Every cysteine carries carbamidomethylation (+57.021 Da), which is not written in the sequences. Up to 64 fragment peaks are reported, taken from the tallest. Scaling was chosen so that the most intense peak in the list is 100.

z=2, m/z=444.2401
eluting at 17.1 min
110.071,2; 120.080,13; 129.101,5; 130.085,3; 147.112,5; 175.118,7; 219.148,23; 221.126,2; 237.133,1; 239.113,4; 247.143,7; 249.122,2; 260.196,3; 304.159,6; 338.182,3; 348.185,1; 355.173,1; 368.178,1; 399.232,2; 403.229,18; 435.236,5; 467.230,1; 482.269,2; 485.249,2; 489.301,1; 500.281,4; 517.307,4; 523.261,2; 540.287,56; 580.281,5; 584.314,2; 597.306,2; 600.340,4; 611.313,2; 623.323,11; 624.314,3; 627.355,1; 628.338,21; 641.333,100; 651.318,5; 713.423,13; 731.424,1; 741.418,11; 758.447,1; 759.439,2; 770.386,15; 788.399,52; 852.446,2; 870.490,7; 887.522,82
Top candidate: VFTHVER (secure, 99%)
Mass error: -0.5 ppm; Intensity explained: 64%; Bonds covered: 6 of 6; Protein: Protein held out wings (how, O01367); Location: 95-101; Protein's organism: Drosophila melanogaster; Measured neutral mass: 886.466 Da; Termini: one end was not made by the enzyme
What each peak is: 175.118 = y1; 304.159 = y2; 403.229 = y3; 540.287 = y4; 641.333 = y5; 788.399 = y6; 247.143 = b2; 348.185 = b3; 485.249 = b4; 584.314 = b5; 523.261 = y4-NH3; 623.323 = y5-H2O; 624.314 = y5-NH3; 770.386 = y6-H2O; 219.148 = a2; 435.236 = precursor-H2O^2; 221.126 = FT-CO internal; 237.133 = HV internal; 239.113 = TH internal; 249.122 = FT internal; 338.182 = THV internal; 110.071 = imm H; 120.080 = imm F

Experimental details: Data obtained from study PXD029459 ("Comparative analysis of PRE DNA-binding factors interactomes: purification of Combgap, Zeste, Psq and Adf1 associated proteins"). The specimen is from Drosophila melanogaster. Conditions of this sample: strain: S2 cells; material: nuclear extract; extract: immunoprecipitation eluate. Digest: trypsin. Spectra from Orbitrap Fusion Lumos.